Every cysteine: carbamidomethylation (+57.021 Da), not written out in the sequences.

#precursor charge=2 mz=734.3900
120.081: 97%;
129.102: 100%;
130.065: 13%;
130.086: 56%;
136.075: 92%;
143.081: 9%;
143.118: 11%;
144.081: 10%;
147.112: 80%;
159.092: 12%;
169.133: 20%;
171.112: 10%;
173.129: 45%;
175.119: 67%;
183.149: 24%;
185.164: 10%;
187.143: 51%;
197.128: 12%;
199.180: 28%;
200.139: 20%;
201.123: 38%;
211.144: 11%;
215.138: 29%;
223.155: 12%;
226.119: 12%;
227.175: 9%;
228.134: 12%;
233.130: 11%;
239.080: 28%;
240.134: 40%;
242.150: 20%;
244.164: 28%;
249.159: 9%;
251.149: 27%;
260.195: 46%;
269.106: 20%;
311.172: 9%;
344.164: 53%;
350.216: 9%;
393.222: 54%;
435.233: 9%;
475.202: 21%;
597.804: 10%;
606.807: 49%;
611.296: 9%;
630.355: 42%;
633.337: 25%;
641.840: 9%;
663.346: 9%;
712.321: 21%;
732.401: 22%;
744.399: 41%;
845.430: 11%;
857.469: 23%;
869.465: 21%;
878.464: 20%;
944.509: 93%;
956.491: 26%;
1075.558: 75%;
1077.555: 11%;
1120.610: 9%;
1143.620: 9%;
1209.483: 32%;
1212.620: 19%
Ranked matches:
1. [+43.0058]-VLHMSLNPTSVAR: secure, 99%
PTMs: carbamylation on the N-terminus
Molecular formula: C62H106N20O19S
Calculated monoisotopic mass: 1466.7664 Da
Backbone bonds with an ion: 8 of 12
Source protein: Mitotic spindle assembly checkpoint protein MAD1 (MAD1L1, Q9Y6D9)
Position in protein: 542-554
Observed mass: 1466.765 Da
Identified fragments: 175.12 is y1+; 630.36 is y6+; 744.40 is y7+; 857.47 is y8+; 944.51 is y9+; 1075.56 is y10+; 1212.62 is y11+; 606.81 is y11++; 663.35 is y12++; 143.08 is b1+; 393.22 is b3+; 611.30 is b5+; 597.80 is y11-H2O++

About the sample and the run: The biological source of the sample is Homo sapiens. Sample details: run type: fraction series; strain: HEK293; material: cells; dose: 1 mg peptide; fraction: 06. The protease used was trypsin. Fragmentation was carried out by HCD.